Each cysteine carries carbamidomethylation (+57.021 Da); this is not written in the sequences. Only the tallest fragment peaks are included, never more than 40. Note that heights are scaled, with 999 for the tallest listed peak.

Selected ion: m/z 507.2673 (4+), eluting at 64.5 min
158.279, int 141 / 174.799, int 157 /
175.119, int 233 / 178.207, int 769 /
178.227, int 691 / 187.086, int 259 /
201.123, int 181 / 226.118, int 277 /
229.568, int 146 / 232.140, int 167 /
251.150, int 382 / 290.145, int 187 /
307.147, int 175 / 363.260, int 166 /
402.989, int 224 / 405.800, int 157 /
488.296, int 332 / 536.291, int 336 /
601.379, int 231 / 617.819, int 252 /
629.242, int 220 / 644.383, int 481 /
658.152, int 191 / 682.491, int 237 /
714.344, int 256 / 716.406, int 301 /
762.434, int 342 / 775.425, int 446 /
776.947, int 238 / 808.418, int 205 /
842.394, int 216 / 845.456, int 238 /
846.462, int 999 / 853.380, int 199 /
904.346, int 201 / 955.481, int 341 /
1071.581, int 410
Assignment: LQLHQGMFPQAMK[GG]NLR
Reliability: probable, 90%
Could also be: nothing close
PTMs: a diglycine remnant of ubiquitin on K13
Molecular formula: C88H144N28O23S2
Theoretical neutral mass: 2025.0401 Da
Matched intensity: 31%
Backbone bonds with an ion: 6 of 15
Organism: Homo sapiens
Neutral mass: 2025.040 Da
Annotation:
y1	175.12
y8++	536.29
y4	644.38
y5	775.43
b7	808.42
y6	846.46
b8	955.48
y8	1071.58

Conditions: Sample: Homo sapiens. The peptides come from proteins digested with trypsin. These are HCD spectra acquired on Orbitrap Fusion Lumos.